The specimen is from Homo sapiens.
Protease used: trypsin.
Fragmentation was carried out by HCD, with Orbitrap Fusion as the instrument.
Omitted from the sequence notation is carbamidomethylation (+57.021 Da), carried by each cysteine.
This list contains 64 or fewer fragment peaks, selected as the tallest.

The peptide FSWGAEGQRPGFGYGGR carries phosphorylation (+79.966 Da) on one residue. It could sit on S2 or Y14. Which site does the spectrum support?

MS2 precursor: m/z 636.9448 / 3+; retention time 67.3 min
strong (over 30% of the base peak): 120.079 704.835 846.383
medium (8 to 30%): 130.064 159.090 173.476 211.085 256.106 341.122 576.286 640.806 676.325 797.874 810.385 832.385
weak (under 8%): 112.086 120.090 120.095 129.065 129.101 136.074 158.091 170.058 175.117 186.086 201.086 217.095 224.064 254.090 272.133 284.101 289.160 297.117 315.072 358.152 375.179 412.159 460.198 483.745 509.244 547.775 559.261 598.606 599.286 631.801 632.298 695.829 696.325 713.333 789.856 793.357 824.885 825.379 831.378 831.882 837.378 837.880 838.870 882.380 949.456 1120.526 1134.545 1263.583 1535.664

The modification sits at S2, so the peptide is FS[+79.9663]WGAEGQRPGFGYGGR. y11++ at 576.286, y14++ at 704.835 and y8+ at 810.385 can be explained by S2 but not by Y14.

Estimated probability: 99%
Matched peaks:
| m/z | ion |
|---|---|
| 175.117 | y1+ |
| 289.160 | y3+ |
| 509.244 | y5+ |
| 713.333 | y7+ |
| 810.385 | y8+ |
| 483.745 | y9++ |
| 547.775 | y10++ |
| 576.286 | y11++ |
| 640.806 | y12++ |
| 676.325 | y13++ |
| 704.835 | y14++ |
| 797.874 | y15++ |
| 315.072 | b2+ |
| 158.091 | y1-NH3+ |
| 272.133 | y3-NH3+ |
| 793.357 | y8-NH3+ |
| 949.456 | y9-NH3+ |
| 1134.545 | y11-NH3+ |
| 1263.583 | y12-NH3+ |
| 631.801 | y12-H2O++ |
| 632.298 | y12-NH3++ |
| 695.829 | y14-H2O++ |
| 696.325 | y14-NH3++ |
| 832.385 | y16-H3PO4++ |
| 217.095 | b2-H3PO4+ |
| 460.198 | b4-H3PO4+ |
| 129.065 | int. GA |
| 186.086 | int. GQ |
| 201.086 | int. AE |
| 112.086 | imm(R-NH3) |
| 120.079 | imm(F) |
| 136.074 | imm(Y) |
| 159.090 | imm(W) |